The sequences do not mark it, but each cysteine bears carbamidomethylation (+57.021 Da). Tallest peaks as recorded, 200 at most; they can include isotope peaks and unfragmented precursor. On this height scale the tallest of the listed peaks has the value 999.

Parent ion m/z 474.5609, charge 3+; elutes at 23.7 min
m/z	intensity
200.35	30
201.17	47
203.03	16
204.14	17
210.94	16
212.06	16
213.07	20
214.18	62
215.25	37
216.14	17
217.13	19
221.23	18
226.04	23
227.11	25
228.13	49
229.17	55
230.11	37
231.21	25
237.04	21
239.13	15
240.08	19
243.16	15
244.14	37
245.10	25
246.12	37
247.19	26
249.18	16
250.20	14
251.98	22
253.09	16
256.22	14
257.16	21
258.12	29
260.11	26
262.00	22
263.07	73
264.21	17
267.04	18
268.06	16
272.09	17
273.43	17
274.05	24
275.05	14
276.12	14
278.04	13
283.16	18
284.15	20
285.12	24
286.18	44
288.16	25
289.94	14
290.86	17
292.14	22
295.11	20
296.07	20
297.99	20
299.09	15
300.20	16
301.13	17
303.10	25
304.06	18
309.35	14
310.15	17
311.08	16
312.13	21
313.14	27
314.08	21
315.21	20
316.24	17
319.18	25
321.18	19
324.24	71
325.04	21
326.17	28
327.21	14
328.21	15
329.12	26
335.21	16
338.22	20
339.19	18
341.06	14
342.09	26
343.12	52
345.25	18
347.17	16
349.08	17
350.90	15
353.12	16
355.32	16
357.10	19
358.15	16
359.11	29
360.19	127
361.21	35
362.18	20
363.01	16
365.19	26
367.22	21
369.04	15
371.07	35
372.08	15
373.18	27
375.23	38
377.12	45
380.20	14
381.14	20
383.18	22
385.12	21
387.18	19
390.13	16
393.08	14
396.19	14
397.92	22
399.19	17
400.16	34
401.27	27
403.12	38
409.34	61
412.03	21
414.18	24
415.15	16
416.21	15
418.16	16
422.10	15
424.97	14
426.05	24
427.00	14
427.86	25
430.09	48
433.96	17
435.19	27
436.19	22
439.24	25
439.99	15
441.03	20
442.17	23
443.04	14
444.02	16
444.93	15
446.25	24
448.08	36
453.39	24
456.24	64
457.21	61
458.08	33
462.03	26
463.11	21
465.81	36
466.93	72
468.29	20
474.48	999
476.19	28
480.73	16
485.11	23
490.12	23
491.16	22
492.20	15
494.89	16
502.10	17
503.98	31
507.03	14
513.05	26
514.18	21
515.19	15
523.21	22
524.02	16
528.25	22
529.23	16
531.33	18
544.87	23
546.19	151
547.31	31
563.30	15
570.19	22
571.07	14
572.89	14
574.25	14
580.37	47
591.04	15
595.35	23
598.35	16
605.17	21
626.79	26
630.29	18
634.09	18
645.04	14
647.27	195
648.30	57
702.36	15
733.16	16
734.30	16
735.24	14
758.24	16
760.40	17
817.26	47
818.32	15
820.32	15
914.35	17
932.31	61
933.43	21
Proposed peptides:
1) DM(ox)NIDGITADGKR, probability 99%
Modifications: oxidation on M2
Calculated mass: 1420.6616 Da
Precursor mass error: -0.5 ppm
Bond coverage: 9 of 12
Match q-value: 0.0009
Source protein: Aminopeptidase AmpS (ampS, P39762)
Position in protein: 387-399
Taxon: Bacillus subtilis
Fragment matches: 303.10 -> y2+ | 360.19 -> y3+ | 546.19 -> y5+ | 647.27 -> y6+ | 324.24 -> y6++ | 760.40 -> y7+ | 409.34 -> y8++ | 932.31 -> y9+ | 466.93 -> y9++ | 263.07 -> b2+ | 377.12 -> b3+ | 490.12 -> b4+ | 605.17 -> b5+ | 361.21 -> y3+ iso1 | 547.31 -> y5+ iso1 | 648.30 -> y6+ iso1 | 933.43 -> y9+ iso1

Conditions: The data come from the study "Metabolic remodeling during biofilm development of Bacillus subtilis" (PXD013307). Sample origin: Bacillus subtilis subsp. subtilis NCIB 3610 = ATCC 6051 = DSM 10. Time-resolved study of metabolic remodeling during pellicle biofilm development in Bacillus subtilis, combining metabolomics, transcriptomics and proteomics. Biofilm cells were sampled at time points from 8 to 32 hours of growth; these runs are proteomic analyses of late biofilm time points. Sample conditions: strain: NCIB 3610; material: pellicle biofilm cells; time: 28 h. Proteolysis was carried out with trypsin. The technique used to fragment the peptides was HCD. Fragment tolerance: 0.5 m/z.